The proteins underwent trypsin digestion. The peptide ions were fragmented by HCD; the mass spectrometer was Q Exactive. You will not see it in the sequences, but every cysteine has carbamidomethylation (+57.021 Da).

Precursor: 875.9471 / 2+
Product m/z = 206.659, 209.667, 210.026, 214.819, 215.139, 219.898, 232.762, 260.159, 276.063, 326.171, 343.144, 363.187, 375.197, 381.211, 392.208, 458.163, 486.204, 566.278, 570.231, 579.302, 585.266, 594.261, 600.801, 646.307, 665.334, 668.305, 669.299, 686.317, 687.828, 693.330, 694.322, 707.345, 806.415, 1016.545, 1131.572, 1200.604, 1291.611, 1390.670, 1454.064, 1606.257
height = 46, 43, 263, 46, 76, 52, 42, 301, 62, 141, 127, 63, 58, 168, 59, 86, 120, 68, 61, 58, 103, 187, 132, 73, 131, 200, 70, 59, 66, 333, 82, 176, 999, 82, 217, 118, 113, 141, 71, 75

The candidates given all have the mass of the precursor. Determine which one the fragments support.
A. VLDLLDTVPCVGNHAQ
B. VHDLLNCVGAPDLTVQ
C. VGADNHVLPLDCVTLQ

C: VGADNHVLPLDCVTLQ. Ion matches (b and y): 0 for A, 2 for B and 9 for C.

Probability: 99%
Marked peaks: {"internal-TL": 215.139, "y(2)": 260.159, "internal-DC": 276.063, "internal-PLD": 326.171, "internal-PLDC": 486.204, "internal-PLDCV": 585.266, "b(6)": 594.261, "b(12)^2": 646.307, "a(7)": 665.334, "internal-PLDCVT": 686.317, "b(7)": 693.330, "b(8)": 806.415, "b(10)": 1016.545, "b(11)": 1131.572, "b(12)": 1291.611, "b(13)": 1390.670}